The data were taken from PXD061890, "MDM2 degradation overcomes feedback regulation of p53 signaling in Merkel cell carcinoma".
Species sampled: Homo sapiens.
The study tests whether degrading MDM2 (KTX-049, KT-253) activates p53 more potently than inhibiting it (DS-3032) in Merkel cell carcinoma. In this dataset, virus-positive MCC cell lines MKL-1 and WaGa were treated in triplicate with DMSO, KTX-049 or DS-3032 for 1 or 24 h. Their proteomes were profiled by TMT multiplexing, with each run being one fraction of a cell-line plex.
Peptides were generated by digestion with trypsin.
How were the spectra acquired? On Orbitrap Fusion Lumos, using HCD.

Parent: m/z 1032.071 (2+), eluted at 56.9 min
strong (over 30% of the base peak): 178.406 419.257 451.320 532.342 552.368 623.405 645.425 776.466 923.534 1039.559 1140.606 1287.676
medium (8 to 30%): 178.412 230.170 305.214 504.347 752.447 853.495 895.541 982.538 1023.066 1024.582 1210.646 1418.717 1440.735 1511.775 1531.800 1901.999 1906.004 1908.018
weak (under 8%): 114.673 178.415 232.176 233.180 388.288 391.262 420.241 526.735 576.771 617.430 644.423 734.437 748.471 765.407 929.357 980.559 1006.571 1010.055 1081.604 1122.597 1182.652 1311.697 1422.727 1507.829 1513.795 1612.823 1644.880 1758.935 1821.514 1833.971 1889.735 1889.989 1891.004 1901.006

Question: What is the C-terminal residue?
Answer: The residue is lysine (K).

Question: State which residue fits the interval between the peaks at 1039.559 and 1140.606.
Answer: The gap is 101.047, which matches threonine (T), residue mass 101.048.

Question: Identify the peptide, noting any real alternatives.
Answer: (+304.21)-NILMFTGETEATK(+304.21)
Probability: 99%

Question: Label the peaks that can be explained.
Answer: 305.214 is tag ion | 391.262 is a1 | 419.257 is b1 | 451.320 is y1 | 504.347 is a2 | 532.342 is b2 | 552.368 is y2 | 617.430 is a3 | 623.405 is y3 | 645.425 is b3 | 734.437 is y4-H2O | 748.471 is a4 | 752.447 is y4 | 776.466 is b4 | 853.495 is y5 | 895.541 is a5 | 923.534 is b5 | 982.538 is y6 | 1006.571 is b6-H2O | 1023.066 is prec-H2O^2 | 1024.582 is b6 | 1039.559 is y7 | 1081.604 is b7 | 1122.597 is y8-H2O | 1140.606 is y8 | 1182.652 is a8 | 1210.646 is b8 | 1287.676 is y9 | 1311.697 is b9 | 1418.717 is y10 | 1422.727 is b10-H2O | 1440.735 is b10 | 1511.775 is b11 | 1513.795 is y11-H2O | 1531.800 is y11 | 1612.823 is b12 | 1644.880 is y12

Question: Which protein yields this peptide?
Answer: RNA polymerase-associated protein CTR9 homolog (CTR9, Q6PD62), residues 887 to 899.

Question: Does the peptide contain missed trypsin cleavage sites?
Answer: No.

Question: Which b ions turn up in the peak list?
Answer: b1, b2, b3, b4, b5, b6, b7, b8, b9, b10, b11 and b12.